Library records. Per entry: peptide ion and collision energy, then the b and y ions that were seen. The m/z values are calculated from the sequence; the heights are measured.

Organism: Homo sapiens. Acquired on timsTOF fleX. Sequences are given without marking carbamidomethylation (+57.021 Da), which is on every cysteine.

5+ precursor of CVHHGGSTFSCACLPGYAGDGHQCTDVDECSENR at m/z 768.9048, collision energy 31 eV
615.7426/72 b11^2
651.2612/100 b12^2
731.2765/58 b13^2
794.3098/24 y6
909.3367/13 y7
939.8525/34 y16^2
983.4152/42 b9
1085.4135/57 y19^2
1133.9398/91 y20^2

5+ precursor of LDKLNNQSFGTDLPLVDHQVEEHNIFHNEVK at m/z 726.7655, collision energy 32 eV
357.2133/35 b3
387.2007/51 y6^2
413.7245/91 b7^2
457.2405/52 b8^2
470.2973/63 b4
489.2667/64 y4
559.2855/13 b10^2
569.2936/6 y9^2
584.3402/29 b5
626.3256/13 y5
698.3832/34 b6
747.8704/100 y12^2
772.3912/23 b14^2
773.3940/41 y6
826.4418/40 b7
880.4291/40 y14^2
886.4781/6 y7
913.4738/62 b8
937.9426/52 y15^2
987.4769/19 y16^2
1000.5211/8 y8
1092.5453/38 y18^2
1137.5800/8 y9
1395.6652/33 y11

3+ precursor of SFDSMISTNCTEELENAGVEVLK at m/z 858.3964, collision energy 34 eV
437.1667/50 b4
488.3079/42 y4
536.3058/29 y10^2
568.2072/54 b5
587.3763/24 y5
644.3978/68 y6
681.2913/63 b6
715.4349/9 y7
768.3232/62 b7
795.8876/69 y14^2
829.4778/100 y8
852.9091/60 y15^2
869.3710/49 b8
903.4329/28 y16^2
946.9489/64 y17^2
958.5204/73 y9
1003.4910/80 y18^2
1071.6045/50 y10
1200.6471/20 y11
1329.6897/60 y12
1430.7373/33 y13

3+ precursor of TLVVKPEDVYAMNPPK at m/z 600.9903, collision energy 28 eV
314.2074/9 b3
341.2183/19 y3
410.7047/55 y7^2
455.2613/65 y4
460.2390/43 y8^2
572.8160/35 b10^2
586.3018/73 y5
608.3346/41 b11^2
630.8001/45 y11^2
657.3389/46 y6
694.8476/63 y12^2
744.3818/53 y13^2
793.9160/61 y14^2
820.4022/100 y7
850.4580/62 y15^2
882.4931/35 b8
919.4706/16 y8
981.5615/25 b9
1034.4976/13 y9
1144.6249/43 b10
1260.5929/23 y11
1388.6879/17 y12

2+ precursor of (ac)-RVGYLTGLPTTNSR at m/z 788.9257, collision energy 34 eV
732.4039/83 b6
788.4261/100 y7
789.4254/15 b7
1222.6426/70 y11
1402.7325/33 b13

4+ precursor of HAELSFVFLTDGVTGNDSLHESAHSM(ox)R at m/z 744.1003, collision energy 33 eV
338.1459/48 b3
392.7030/78 b7^2
451.2299/31 b4
522.7793/90 b9^2
538.2620/44 b5
546.2453/33 y4
573.3031/21 b10^2
617.2824/59 y5
630.8166/55 b11^2
685.3304/88 b6
704.3145/39 y6
708.8615/10 b13^2
728.8153/63 y13^2
759.3854/55 b14^2
779.3392/76 y14^2
784.3988/100 b7
828.8734/45 y15^2
833.3571/38 y7
857.3841/55 y16^2
914.8976/61 y17^2
931.4672/58 b8
965.4214/61 y18^2
970.4160/50 y8
1021.9634/59 y19^2
1044.5513/49 b9
1095.4977/29 y20^2
1145.0319/61 y21^2
1214.5745/25 b23^2
1317.6473/32 b12
1318.6241/38 y24^2

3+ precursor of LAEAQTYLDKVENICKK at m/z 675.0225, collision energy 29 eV
314.1711/39 b3
385.2082/20 b4
435.2384/40 y3
509.7893/52 y8^2
513.2667/47 b5
548.3225/14 y4
567.3028/61 y9^2
614.3144/47 b6
623.8448/40 y10^2
662.3654/49 y5
705.3765/50 y11^2
738.3724/53 b13^2
755.9003/38 y12^2
791.4080/38 y6
819.9296/29 y13^2
855.4482/36 y14^2
890.4618/35 b8
890.4764/18 y7
919.9695/100 y15^2
955.4880/59 y16^2
1005.4888/15 b9
1018.5714/6 y8
1133.5837/15 b10
1133.5983/7 y9
1246.6824/23 y10

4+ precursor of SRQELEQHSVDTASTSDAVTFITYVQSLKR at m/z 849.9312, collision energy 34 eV
416.2980/27 y3
497.7876/38 y8^2
501.2416/44 b4
503.3300/30 y4
504.7465/55 b8^2
548.2625/36 b9^2
597.7968/42 b10^2
614.3256/15 b5
627.8639/42 y10^2
631.3886/29 y5
655.3102/100 b11^2
678.3877/37 y11^2
705.8340/35 b12^2
730.4570/37 y6
741.3526/51 b13^2
743.3682/23 b6
864.4700/31 y15^2
871.4268/22 b7
878.9084/36 b16^2
893.5203/27 y7
914.9938/46 y16^2
936.4219/50 b17^2
971.9405/49 b18^2
994.0284/17 y18^2
994.5680/16 y8
1008.4857/41 b8
1021.4747/25 b19^2
1071.9985/21 b20^2
1102.0657/25 y20^2
1107.6521/26 y9
1145.5327/54 b21^2
1151.5999/41 y21^2
1202.0748/33 b22^2
1252.5986/26 b23^2
1263.6454/6 y23^2
1355.7682/48 y11

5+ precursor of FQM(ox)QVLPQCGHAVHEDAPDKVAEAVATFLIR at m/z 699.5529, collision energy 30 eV
276.1343/10 b2
325.2052/100 y5^2
401.2871/52 y3
423.1697/70 b3
548.3555/75 y4
649.4032/73 y5
650.2966/65 b5
720.4403/38 y6
763.3807/31 b6
800.9565/34 y15^2
819.5087/67 y7
860.4335/24 b7
890.5458/10 y8
988.4921/20 b8
1019.5884/76 y9
1432.8158/22 y13

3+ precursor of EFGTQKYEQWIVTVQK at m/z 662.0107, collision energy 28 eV
277.1183/25 b2
374.2398/19 y3
437.2633/30 y7^2
475.2875/100 y4
556.2563/47 b9^2
563.2460/11 b5
574.3559/38 y5
649.2960/24 b10^2
687.4399/11 y6
854.4568/25 y14^2
873.5193/23 y7
983.4469/25 b8

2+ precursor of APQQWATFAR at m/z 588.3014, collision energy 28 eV
565.3093/54 y5
611.2936/41 b5
751.3886/27 y6
879.4471/64 y7
930.4468/85 b8
1007.5057/100 y8